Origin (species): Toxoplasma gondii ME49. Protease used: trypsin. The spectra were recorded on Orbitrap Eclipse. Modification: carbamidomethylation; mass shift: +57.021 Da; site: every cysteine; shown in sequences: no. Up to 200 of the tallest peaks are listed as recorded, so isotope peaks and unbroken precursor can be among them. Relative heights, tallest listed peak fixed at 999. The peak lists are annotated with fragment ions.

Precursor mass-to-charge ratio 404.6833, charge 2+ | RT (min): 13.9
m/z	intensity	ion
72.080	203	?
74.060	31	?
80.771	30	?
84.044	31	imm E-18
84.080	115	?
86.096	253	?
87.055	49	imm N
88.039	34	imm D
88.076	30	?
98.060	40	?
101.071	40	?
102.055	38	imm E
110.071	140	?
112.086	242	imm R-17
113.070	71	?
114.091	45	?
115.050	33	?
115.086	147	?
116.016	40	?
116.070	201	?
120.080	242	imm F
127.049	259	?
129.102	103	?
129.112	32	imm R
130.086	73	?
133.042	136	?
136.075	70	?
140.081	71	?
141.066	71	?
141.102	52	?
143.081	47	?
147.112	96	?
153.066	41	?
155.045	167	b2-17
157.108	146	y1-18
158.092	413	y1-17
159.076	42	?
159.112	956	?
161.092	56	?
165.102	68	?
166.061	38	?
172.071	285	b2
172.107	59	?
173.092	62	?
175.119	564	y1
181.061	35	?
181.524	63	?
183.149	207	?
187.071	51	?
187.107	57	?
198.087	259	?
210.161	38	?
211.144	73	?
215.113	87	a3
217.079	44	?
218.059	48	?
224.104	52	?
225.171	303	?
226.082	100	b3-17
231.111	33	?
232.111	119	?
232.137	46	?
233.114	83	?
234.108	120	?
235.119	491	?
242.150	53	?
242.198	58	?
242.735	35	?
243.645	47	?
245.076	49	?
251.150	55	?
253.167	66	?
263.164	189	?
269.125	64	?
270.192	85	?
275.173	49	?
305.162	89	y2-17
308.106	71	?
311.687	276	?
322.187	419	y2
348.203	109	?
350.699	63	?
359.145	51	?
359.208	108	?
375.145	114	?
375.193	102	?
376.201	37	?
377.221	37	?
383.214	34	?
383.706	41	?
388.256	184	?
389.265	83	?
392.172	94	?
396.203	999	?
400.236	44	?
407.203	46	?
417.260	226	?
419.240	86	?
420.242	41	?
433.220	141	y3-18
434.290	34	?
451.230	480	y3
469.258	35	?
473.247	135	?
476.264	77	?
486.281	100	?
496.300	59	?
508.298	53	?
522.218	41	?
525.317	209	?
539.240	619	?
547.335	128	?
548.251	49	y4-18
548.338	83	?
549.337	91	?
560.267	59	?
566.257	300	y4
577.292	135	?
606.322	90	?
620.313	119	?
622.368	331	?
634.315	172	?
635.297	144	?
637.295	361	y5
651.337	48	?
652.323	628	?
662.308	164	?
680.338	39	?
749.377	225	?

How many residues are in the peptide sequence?
Peptide length = 7 residues.

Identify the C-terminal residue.
R, arginine.

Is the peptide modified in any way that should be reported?
Nope.

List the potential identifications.
GNADEFR [0.99]

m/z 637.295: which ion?
m/z 637.295 is y5: the last 5 residues (ADEFR), charge 1+.